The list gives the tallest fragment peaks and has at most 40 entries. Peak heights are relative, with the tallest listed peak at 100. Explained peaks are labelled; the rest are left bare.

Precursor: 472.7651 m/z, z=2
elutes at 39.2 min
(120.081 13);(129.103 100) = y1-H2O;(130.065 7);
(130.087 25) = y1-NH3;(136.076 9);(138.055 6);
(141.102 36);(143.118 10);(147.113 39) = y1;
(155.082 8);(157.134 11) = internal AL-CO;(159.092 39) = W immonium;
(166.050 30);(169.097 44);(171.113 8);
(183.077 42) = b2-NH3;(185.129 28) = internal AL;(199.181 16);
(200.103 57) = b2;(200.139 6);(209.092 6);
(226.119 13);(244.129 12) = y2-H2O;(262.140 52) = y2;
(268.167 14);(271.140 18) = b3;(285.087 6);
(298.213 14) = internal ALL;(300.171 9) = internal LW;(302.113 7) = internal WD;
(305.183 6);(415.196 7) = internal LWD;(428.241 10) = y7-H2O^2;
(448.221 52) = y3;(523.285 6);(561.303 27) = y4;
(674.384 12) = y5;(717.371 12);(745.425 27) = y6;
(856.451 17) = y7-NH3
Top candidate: AQALLWDK (prob. 99%)
Modified residues: none | Chemical formula: C44H69N11O12 | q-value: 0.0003 | Protein match: ABC transporter permease (TPE_1913, S5ZP39) | Measured neutral mass: 943.516 Da | Order not fixed by the main ion series: A1-Q2

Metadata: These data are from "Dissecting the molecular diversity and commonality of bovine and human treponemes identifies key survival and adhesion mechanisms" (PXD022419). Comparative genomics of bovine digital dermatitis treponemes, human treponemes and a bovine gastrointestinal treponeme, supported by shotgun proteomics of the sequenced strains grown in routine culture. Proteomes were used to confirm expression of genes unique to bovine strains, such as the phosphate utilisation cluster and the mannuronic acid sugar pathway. Conditions of this sample: organism: Treponema pedis; material: cell pellet. Digestion of the proteins employed trypsin. Mass spectrometer: Q Exactive.